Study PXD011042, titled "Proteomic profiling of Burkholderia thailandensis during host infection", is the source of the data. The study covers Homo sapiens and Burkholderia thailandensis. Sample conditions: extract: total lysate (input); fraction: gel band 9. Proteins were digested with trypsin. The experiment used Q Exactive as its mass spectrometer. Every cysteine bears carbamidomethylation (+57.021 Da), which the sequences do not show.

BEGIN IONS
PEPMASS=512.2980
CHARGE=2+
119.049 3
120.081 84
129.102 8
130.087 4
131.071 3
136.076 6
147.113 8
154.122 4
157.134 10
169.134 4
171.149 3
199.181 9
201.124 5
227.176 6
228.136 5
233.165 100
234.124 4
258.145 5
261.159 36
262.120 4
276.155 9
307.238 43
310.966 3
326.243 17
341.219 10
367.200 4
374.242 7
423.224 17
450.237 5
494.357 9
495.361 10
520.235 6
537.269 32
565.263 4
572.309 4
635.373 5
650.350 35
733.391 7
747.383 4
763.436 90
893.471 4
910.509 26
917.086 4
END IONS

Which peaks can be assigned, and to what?
147.113: y1 | 276.155: y2 | 423.224: y3 | 537.269: y4 | 650.350: y5 | 763.436: y6 | 910.509: y7 | 261.159: b2 | 374.242: b3 | 129.102: y1-H2O | 130.087: y1-NH3 | 258.145: y2-H2O | 520.235: y4-NH3 | 893.471: y7-NH3 | 233.165: a2 | 199.181: internal LL-CO | 227.176: internal LL | 228.136: internal LN | 234.124: internal NF-CO | 262.120: internal NF | 341.219: internal LLN | 120.081: imm. F

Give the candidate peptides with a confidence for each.
LFLLNFEK
Match confidence: 99%

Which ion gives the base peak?
That peak, m/z 233.165, is a2: the first 2 residues (LF), charge 1+, minus CO.

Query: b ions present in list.
b2 and b3.